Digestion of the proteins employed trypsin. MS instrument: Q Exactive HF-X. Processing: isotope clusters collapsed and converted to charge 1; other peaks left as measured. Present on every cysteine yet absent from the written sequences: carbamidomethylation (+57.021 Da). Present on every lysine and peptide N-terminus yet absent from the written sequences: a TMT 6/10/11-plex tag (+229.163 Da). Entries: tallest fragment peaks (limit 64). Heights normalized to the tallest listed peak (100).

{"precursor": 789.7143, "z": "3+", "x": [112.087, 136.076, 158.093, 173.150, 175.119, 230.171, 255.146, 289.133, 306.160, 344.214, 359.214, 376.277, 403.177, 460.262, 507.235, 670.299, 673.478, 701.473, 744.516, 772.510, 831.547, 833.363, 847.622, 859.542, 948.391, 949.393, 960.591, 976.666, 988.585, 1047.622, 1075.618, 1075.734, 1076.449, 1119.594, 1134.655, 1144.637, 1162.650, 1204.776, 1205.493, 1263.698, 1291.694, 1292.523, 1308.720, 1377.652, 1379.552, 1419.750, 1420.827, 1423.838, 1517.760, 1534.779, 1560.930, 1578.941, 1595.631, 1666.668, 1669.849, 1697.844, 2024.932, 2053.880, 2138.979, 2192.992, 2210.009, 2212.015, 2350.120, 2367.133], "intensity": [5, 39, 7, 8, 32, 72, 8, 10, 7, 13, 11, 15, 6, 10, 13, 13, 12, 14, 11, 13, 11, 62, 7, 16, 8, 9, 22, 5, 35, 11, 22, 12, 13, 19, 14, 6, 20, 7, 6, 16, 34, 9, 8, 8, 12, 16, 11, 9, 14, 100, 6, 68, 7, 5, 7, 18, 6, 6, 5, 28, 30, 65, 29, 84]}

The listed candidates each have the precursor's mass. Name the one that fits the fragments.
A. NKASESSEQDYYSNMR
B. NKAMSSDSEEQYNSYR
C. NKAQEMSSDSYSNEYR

A, sequence NKASESSEQDYYSNMR.

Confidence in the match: 99%
Fragment annotation: Imm-R-NH3 = 112.087 | Imm-Y = 136.076 | y1-NH3 = 158.093 | y1 = 175.119 | intact tag = 230.171 | y2-NH3 = 289.133 | y2 = 306.160 | b1 = 344.214 | y3-NH3 = 403.177 | y4 = 507.235 | y5 = 670.299 | a2 = 673.478 | b2 = 701.473 | a3 = 744.516 | b3 = 772.510 | a4 = 831.547 | y6 = 833.363 | b4 = 859.542 | y7 = 948.391 | a5 = 960.591 | b5 = 988.585 | a6 = 1047.622 | b6 = 1075.618 | y8 = 1076.449 | a7 = 1134.655 | b7-H2O = 1144.637 | b7 = 1162.650 | y9 = 1205.493 | a8 = 1263.698 | b8 = 1291.694 | y10 = 1292.523 | y11 = 1379.552 | b9 = 1419.750 | b10-NH3 = 1517.760 | b10 = 1534.779 | y13 = 1595.631 | y14 = 1666.668 | a11 = 1669.849 | b11 = 1697.844 | parent = 2367.133